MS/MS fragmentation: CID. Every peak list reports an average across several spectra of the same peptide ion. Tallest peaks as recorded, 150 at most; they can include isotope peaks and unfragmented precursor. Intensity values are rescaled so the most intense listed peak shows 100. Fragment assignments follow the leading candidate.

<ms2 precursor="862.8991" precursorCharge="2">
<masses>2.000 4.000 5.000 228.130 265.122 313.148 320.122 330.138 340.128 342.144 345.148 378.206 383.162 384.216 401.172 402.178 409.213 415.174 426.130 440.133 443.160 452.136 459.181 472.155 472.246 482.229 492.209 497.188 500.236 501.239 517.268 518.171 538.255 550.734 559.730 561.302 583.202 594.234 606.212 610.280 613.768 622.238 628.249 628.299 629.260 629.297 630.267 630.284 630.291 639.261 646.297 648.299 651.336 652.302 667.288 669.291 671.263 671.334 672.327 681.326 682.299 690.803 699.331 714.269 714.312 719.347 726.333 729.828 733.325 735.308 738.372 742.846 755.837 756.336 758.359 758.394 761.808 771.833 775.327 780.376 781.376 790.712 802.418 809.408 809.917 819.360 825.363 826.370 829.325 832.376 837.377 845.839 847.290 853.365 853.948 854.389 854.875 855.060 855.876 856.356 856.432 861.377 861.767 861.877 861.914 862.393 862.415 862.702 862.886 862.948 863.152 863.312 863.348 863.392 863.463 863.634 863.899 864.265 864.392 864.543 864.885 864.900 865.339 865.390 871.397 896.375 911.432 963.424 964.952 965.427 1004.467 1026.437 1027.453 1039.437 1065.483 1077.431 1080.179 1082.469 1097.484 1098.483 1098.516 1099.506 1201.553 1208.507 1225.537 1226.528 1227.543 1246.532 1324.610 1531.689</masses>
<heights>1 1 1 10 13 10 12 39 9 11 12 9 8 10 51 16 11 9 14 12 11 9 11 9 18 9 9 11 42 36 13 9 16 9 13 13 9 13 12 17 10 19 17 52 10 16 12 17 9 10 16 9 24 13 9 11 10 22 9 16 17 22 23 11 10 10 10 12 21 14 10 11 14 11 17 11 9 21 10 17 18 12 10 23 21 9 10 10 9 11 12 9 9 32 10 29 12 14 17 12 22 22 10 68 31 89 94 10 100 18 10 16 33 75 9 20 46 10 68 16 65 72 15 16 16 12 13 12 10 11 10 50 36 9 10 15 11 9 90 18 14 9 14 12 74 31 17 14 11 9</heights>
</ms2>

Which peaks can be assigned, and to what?
409.21: y3
538.26: y4
651.34: y5
780.38: y6
911.43: y7
1026.44: y8
1097.48: y9
1225.54: y10
1324.61: y11
819.36: y14++
330.14: b3
401.17: b4
500.24: b5
628.30: b6
699.33: b7
1208.51: y10-NH3
383.16: b4-H2O
482.23: b5-H2O
610.28: b6-H2O
681.33: b7-H2O
682.30: b7-NH3
472.25: a5
671.33: a7
854.39: p-NH3++
862.89: p++
402.18: b4 isotope
629.30: b6 isotope
630.29: b6 2nd isotope
672.33: a7 isotope
1027.45: y8 isotope
1098.48: y9 isotope
1226.53: y10 isotope
1227.54: y10 2nd isotope

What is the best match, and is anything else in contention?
{"SQNAVQAN(deam)MELEFSR": "99%"}

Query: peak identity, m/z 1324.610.
The signal at m/z 1324.610 corresponds to y11, namely the last 11 residues (VQANMELEFSR), charge 1+.

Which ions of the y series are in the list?
y3, y4, y5, y6, y7, y8, y9, y10, y11 and y14.

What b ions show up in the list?
b3, b4, b5, b6 and b7.